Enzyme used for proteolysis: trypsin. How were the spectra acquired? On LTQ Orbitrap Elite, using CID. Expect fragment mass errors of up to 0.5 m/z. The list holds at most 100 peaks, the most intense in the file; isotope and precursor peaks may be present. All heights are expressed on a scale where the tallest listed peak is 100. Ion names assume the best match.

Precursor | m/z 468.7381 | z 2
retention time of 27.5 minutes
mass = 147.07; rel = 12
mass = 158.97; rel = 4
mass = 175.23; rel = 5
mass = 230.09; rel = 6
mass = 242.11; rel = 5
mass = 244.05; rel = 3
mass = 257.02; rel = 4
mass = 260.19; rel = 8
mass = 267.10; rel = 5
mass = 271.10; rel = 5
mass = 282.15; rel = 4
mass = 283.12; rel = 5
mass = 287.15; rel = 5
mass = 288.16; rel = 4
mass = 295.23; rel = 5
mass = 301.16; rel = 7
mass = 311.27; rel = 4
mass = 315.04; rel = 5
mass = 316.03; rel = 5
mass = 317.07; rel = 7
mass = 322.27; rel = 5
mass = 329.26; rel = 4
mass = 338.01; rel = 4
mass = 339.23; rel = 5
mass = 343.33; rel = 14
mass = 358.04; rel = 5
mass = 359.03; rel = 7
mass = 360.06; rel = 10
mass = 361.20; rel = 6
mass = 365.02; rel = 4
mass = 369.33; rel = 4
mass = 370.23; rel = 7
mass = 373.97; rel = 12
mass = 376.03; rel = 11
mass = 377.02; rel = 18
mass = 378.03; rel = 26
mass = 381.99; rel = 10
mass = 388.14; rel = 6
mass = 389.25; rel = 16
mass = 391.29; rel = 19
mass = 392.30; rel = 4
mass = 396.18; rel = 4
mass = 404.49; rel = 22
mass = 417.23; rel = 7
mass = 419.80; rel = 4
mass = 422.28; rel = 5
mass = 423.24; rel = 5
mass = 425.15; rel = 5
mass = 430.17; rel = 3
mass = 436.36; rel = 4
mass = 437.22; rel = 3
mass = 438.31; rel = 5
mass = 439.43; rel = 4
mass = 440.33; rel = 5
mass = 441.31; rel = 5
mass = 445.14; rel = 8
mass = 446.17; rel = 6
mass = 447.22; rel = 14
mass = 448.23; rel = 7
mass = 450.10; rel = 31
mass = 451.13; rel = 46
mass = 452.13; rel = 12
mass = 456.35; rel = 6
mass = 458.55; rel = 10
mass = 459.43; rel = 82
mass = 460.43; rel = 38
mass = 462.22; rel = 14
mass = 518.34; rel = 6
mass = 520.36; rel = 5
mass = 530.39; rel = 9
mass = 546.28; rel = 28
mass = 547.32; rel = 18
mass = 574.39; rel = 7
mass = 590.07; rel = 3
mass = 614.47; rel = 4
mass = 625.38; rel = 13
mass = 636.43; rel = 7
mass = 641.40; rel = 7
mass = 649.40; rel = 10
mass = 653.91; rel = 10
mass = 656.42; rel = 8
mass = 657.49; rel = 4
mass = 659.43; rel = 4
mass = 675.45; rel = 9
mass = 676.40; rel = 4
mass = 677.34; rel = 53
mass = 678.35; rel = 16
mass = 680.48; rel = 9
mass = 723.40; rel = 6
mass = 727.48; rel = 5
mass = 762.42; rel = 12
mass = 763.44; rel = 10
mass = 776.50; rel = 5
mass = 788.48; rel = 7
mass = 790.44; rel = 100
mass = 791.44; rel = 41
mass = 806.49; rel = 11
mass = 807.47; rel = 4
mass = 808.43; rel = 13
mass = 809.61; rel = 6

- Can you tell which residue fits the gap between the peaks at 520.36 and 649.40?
  Peak-to-peak difference 129.04; matches glutamate (E), residue mass 129.04.

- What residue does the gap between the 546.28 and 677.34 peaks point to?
  Gap: 131.06 | Match: methionine (M) | Residue mass: 131.04

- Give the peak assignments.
  147.07  y1
260.19  a2 or y2
271.10  b2-NH3
389.25  a3
391.29  y3
392.30  y3 13C
417.23  b3
459.43  parent-H2O++
520.36  y4
546.28  b4
649.40  y5
677.34  b5
678.35  b5 13C
762.42  a6
788.48  y6-NH3
790.44  b6
791.44  b6 13C

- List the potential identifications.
  MREEMLK [0.98]

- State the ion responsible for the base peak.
  m/z: 790.44 | Ion: b6 | Description: the first 6 residues (MREEML), charge 1+

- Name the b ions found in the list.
  b3, b4, b5 and b6.

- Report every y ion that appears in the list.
  y1, y3, y4 and y5.